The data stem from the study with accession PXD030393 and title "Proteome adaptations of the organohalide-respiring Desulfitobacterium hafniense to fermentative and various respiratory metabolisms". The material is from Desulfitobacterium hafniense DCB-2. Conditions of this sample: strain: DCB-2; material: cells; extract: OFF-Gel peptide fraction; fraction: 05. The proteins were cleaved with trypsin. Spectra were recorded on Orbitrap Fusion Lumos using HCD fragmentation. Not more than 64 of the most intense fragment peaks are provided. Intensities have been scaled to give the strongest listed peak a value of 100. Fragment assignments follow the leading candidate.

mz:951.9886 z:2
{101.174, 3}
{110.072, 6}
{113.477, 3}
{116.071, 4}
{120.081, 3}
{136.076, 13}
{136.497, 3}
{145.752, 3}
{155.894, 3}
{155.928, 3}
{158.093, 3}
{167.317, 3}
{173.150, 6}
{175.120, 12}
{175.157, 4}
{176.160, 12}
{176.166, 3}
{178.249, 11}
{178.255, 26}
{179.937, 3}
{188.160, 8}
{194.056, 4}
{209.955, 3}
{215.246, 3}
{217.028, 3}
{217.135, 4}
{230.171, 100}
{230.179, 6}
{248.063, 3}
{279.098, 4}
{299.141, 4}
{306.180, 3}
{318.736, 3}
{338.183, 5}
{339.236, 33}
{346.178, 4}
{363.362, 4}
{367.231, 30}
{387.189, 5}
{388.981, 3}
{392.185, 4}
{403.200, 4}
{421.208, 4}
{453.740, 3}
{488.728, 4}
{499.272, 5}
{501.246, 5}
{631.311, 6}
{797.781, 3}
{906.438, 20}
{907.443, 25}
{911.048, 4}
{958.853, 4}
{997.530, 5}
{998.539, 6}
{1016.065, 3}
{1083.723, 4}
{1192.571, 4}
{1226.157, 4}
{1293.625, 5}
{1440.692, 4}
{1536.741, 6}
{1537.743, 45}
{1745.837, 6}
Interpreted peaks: y1 +R (175.120), y2 +Y (338.183), y3 +Y (501.246), y6 +YIE (906.438), y12 (1536.741), b1 +(tmt)-H (367.231), b7 (997.530), b7++ (499.272), y1-NH3 (158.093), a1 (339.236), int PFT (346.178), int TGID (387.189), int IDY (392.185), int PFTG (403.200), int PFTGID (631.311), imm(H) (110.072), imm(F) (120.081), imm(Y) (136.076), cleaved tag (230.171), b7 iso1 (998.539)
Best match: (tmt)-HPFTGIDYIEYYR (0.90)
PTMs: a TMT 6/10/11-plex tag on the N-terminus; Molecular formula: C88[13C]4H128N19[15N]O24; Calculated mass: 1901.9515 Da; Error: +5.9 ppm; Intensity explained: 51%; Bonds covered: 5 of 12; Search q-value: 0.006; Stretches of unproven order: P2-D7, Y8-E10